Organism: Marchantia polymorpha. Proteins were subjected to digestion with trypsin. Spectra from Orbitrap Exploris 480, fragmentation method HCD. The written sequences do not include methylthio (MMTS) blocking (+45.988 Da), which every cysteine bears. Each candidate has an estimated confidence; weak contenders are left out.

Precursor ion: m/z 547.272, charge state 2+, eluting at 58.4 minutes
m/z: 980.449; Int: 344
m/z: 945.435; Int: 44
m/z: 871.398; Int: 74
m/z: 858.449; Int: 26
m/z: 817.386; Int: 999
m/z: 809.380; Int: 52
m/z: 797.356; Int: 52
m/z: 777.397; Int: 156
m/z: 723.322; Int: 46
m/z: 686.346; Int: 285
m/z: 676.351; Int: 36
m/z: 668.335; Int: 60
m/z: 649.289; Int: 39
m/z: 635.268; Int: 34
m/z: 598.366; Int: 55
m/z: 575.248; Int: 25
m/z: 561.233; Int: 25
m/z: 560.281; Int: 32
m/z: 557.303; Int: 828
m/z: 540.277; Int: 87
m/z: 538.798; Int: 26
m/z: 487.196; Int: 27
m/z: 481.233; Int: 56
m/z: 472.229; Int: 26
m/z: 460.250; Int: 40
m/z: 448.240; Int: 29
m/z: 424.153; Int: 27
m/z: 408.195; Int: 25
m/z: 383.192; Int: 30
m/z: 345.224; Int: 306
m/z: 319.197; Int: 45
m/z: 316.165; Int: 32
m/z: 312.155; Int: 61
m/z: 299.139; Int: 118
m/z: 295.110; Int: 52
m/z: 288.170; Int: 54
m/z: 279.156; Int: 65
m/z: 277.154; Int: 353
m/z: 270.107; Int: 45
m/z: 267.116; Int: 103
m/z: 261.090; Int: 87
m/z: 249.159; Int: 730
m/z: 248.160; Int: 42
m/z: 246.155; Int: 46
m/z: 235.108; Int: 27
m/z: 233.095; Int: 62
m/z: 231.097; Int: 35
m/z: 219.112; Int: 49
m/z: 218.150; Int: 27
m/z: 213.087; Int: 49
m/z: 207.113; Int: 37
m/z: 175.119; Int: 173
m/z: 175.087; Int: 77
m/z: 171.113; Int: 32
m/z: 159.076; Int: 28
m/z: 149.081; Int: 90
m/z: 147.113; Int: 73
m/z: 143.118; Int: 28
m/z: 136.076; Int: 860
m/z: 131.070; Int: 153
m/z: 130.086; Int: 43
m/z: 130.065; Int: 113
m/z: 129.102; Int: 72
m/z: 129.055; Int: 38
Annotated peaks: y1 +R at 175.119 | y2 +A at 246.155 | y3 +V at 345.224 | y4 +D at 460.250 | y5 +P at 557.303 | y5++ at 279.156 | y6 +E at 686.346 | y7 +M at 817.386 | y8 +Y at 980.449 | b2 +IY at 277.154 | b3 +M at 408.195 | y5-NH3 at 540.277 | y6-H2O at 668.335 | a2 at 249.159 | internal-VA-CO at 143.118 | internal-VA at 171.113 | internal-PD at 213.087 | internal-ME-CO at 233.095 | internal-ME at 261.090 | internal-YM-CO at 267.116 | internal-YM at 295.110 | internal-PDV at 312.155 | internal-PDVA at 383.192 | internal-YME at 424.153 | immonium Y at 136.076
Proposed peptide: IYMEPDVAR 0.99
Formula: C48H76N12O15S; Theoretical neutral mass: 1092.5274 Da; Share of listed intensity explained: 74%; Bond coverage: 8 of 8; Neutral mass: 1092.529 Da